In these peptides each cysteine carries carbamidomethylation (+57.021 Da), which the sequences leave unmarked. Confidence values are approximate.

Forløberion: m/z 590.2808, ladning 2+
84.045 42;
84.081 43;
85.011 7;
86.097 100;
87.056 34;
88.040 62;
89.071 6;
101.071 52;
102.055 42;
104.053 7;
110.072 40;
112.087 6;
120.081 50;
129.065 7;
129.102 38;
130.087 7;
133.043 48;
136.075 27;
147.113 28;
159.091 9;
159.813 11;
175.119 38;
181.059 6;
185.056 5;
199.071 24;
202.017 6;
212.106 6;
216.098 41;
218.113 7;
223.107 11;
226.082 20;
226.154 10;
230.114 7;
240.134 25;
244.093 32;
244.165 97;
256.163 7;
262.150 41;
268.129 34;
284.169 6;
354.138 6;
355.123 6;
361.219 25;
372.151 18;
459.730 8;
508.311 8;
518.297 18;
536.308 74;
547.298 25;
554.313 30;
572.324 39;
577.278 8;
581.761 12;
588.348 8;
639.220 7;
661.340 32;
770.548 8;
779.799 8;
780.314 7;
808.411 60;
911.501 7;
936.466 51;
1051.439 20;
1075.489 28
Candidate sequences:
- NEQFNWVSR: secure, 99%
PTMs: none; Theoretical neutral mass: 1178.5469 Da; Precursor error: +0.1 ppm; Share of listed intensity explained: 41%; Backbone bonds with an ion: 7 of 8; Protein: Clusterin (CLU, P10909); Order taken from the database: N1-E2
Annotation:
y1 +R: 175.12
y2 +S: 262.15
y3 +V: 361.22
y4 +W: 547.30
y5 +N: 661.34
y6 +F: 808.41
y7 +Q: 936.47
b2 +NE: 244.09
b3 +Q: 372.15
y7-H2O 2+: 459.73
b2-H2O: 226.08
b3-H2O: 354.14
b3-NH3: 355.12
a1: 87.06
a2: 216.10
precursor-NH3 2+: 581.76
immonium E-H2O: 84.05
immonium Q: 101.07
immonium E: 102.06
immonium R-NH3: 112.09
immonium F: 120.08
immonium W: 159.09

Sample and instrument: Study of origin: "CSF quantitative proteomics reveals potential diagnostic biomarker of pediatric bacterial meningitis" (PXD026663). The origin of the sample is Homo sapiens. CSF 50 ul, RapigestSF denaturation, DTT reduction, IAM alkylation, overnight trypsin digestion, desalting; nanoLC (EASY-nLC 1000) Q Exactive Plus, 120 min gradient, DDA HCD. Conditions of this sample: material: cerebrospinal fluid. The peptides come from proteins digested with trypsin. The software merged each recognised isotope cluster into one peak at charge 1.